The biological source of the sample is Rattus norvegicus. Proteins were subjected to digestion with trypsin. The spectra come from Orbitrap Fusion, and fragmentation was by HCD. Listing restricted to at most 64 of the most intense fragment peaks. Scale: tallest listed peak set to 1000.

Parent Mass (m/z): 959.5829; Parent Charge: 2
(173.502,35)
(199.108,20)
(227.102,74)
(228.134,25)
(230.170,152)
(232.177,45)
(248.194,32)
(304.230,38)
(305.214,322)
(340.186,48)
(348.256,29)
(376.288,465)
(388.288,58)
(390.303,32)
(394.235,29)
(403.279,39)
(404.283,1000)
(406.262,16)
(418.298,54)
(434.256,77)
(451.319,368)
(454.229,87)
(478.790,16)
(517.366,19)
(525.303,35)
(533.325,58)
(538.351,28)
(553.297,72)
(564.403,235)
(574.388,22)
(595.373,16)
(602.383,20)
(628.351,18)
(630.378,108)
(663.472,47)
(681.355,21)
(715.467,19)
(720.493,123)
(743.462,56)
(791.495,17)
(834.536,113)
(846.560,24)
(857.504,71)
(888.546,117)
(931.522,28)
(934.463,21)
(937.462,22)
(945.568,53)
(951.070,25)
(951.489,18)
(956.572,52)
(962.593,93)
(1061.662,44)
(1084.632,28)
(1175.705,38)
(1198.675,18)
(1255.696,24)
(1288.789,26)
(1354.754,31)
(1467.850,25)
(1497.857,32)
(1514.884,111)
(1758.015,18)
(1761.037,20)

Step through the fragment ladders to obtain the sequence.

Charge 2+ and m/z 959.5829 put the neutral mass of the precursor at 1917.151 Da.

y ions: C-terminus first, starting mass water plus a proton (19.018):
y1 451.319: +432.301 = K(+304.21)
y2 564.403: +113.084 = L/I
y3 663.472: +99.069 = V
y4 720.493: +57.021 = G
y5 834.536: +114.043 = N
y6 962.593: +128.057 = Q
y7 1061.662: +99.069 = V
y8 1175.705: +114.043 = N
y9 1288.789: +113.084 = L/I
y11 1514.884: +226.095 = a gap that may be E + P (this step gives no order)
From: last y ion; to: whole peptide (MH+); difference: 403.27 = V with the terminal +304.21

Starting from a proton (1.007), the b series reads from the N-terminus:
b1 404.283: +403.276 = V with the terminal +304.21
b3 630.378: +226.095 = a gap that may be E + P (this step gives no order)
b4 743.462: +113.084 = L/I
b5 857.504: +114.042 = N
b6 956.572: +99.068 = V
b7 1084.632: +128.060 = Q
b8 1198.675: +114.043 = N
b9 1255.696: +57.021 = G
b10 1354.754: +99.058 = V
b11 1467.850: +113.096 = L/I
From: last b ion; to: whole peptide (MH+ - H2O); difference: 432.30 = K(+304.21)

What the steps support is [TMTpro]-V[226.095]LNVQNGVLK[TMTpro]; they leave the rest open. Any L could be I.

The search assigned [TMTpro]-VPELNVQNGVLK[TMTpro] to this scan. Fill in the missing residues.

226.095 Da is PE, whose residues add up to 226.095.
Whole peptide: calculated 1917.154 Da, measured 1917.151.

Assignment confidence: very strong
Ions assigned: 451.319 [y1], 564.403 [y2], 663.472 [y3], 720.493 [y4], 834.536 [y5], 962.593 [y6], 1061.662 [y7], 1175.705 [y8], 1288.789 [y9], 1514.884 [y11], 404.283 [b1], 630.378 [b3], 743.462 [b4], 857.504 [b5], 956.572 [b6], 1084.632 [b7], 1198.675 [b8], 1255.696 [b9], 1354.754 [b10], 1467.850 [b11], 945.568 [y6-NH3], 1497.857 [y11-NH3], 376.288 [a1], 602.383 [a3], 715.467 [a4], 951.070 [parent-NH3 2+], 199.108 [internal PE-CO], 227.102 [internal PE], 228.134 [internal LN], 340.186 [internal PEL], 454.229 [internal PELN], 553.297 [internal PELNV], 681.355 [internal PELNVQ], 305.214 [tag ion]
Probable second peptide in the scan: [TMTpro]-EVPMVAVPPVGSK[TMTpro] (2+, m/z 959.57): 533.325 [b2], 538.351 [y2], 595.373 [y3], 791.495 [y5], 888.546 [y6], 931.522 [b6]